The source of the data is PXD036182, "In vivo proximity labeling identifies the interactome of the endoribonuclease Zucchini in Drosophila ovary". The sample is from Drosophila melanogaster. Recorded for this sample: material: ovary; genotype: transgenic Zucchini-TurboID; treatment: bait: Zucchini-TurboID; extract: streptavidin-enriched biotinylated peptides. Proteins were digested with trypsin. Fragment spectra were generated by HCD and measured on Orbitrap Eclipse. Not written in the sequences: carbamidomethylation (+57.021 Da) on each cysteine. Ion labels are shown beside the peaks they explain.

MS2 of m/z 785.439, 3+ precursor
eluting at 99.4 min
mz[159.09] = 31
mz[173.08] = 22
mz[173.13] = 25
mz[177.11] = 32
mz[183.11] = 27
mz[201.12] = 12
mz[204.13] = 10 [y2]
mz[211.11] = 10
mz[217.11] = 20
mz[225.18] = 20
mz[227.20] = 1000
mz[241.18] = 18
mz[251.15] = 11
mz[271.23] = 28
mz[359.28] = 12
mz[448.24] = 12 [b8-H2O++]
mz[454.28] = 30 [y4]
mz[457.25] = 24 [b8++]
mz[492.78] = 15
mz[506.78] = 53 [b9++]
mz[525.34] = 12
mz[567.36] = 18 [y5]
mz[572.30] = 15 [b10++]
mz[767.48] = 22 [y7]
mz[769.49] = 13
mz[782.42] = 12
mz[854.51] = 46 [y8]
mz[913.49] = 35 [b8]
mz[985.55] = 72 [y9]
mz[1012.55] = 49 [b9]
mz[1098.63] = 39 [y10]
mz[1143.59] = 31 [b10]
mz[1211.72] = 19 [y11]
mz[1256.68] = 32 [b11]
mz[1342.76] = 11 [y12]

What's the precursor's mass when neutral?
Result 2353.295 Da; calc: (m/z − 1.00728) × 3.

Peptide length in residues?
It contains 21 residues.

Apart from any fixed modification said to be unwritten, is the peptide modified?
No, nothing to report.

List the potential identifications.
AQNRLTTQVMLIMSSILHLGK
Match confidence: 99%

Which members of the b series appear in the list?
b8, b9, b10 and b11.

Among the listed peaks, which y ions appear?
y2, y4, y5, y7, y8, y9, y10, y11 and y12.